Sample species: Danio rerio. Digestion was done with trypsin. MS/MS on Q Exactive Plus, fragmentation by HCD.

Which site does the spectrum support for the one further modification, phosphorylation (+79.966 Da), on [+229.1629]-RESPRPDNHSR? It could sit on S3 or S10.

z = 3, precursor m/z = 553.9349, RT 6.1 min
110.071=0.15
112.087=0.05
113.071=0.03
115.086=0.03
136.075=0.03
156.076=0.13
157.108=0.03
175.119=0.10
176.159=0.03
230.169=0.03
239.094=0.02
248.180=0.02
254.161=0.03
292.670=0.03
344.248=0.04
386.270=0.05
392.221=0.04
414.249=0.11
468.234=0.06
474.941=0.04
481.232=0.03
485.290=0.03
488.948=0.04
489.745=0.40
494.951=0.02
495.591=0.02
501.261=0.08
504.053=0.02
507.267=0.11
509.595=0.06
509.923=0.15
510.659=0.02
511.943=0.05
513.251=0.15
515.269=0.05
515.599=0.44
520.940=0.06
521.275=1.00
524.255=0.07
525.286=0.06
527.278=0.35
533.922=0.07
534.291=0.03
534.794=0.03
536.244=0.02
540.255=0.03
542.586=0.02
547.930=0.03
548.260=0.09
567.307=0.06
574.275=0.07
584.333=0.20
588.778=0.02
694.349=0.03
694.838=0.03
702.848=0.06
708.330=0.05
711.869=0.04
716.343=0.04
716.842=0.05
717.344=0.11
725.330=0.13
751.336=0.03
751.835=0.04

Placement on S3 fits y(8) 2+ at 489.745, y(4) at 513.251 and y(6) at 725.330; placement on S10 does not. Result: site S3, [+229.1629]-RES[+79.9663]PRPDNHSR.

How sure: 99%
Peak identities: H immonium = 110.071, R-NH3 immonium = 112.087, y(1)-H2O = 157.108, y(1) = 175.119, cleaved tag = 230.169, int(PR) = 254.161, b(3)-H3PO4 2+ = 292.670, b(1) = 386.270, b(5) 2+ = 468.234, y(8)-NH3 2+ = 481.232, y(8) 2+ = 489.745, y(4) = 513.251, precursor-H3PO4 3+ = 521.275, y(9)-H3PO4 2+ = 524.255, b(7)-H3PO4 2+ = 525.286, precursor-H2O 3+ = 547.930, precursor-NH3 3+ = 548.260, b(7) 2+ = 574.275, b(3)-H3PO4 = 584.333, y(10)-H3PO4 2+ = 588.778, b(10)-H3PO4 2+ = 694.349, int(PRPDNH) = 717.344, y(6) = 725.330